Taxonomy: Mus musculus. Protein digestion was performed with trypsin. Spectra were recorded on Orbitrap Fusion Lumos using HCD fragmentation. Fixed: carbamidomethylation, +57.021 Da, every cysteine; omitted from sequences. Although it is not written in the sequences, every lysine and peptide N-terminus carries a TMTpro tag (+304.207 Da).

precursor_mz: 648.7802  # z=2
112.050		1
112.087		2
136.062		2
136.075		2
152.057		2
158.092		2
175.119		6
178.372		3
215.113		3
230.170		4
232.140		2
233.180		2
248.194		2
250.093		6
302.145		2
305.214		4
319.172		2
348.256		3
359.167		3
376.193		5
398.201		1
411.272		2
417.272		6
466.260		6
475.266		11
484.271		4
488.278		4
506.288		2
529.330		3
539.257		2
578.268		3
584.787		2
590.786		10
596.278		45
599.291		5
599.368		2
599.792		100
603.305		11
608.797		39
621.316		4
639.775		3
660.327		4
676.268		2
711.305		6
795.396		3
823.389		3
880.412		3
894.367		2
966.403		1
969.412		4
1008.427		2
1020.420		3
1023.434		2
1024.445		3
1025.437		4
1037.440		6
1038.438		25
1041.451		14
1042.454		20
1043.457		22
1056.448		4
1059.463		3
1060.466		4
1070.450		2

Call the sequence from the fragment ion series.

The precursor has m/z 648.7802 and charge 2+, which gives a neutral mass of 1295.546 Da.

Reading from the C-terminal end, the y series starts at water plus a proton (19.018):
y1 175.119: +156.101 = R
y2 232.140: +57.021 = G
y3 319.172: +87.032 = S
y4 376.193: +57.021 = G
y5 539.257: +163.064 = Y
y6 596.278: +57.021 = G
y7 711.305: +115.027 = D
Delta (MH+ - last y): 585.25 = an open gap

Sequence with mass gaps: <585.25>DGYGSGR.

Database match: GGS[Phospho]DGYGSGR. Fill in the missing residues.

585.25: [TMTpro]-GGS[Phospho], 585.248 by calculation
Peptide mass: 1295.547 Da (calculated).

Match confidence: almost certain
Fragment matches:
112.087: imm(R-NH3)
136.075: imm(Y)
158.092: y1-NH3+
175.119: y1+
215.113: y2-NH3+
232.140: y2+
302.145: y3-NH3+
305.214: intact tag
319.172: y3+
359.167: y4-NH3+
376.193: y4+
488.278: b3-H3PO4+
539.257: y5+
578.268: y6-H2O+
596.278: y6+
599.792: parent-H3PO4++
603.305: b4-H3PO4+
639.775: parent-H2O++
660.327: b5-H3PO4+
711.305: y7+
823.389: b6-H3PO4+
880.412: b7-H3PO4+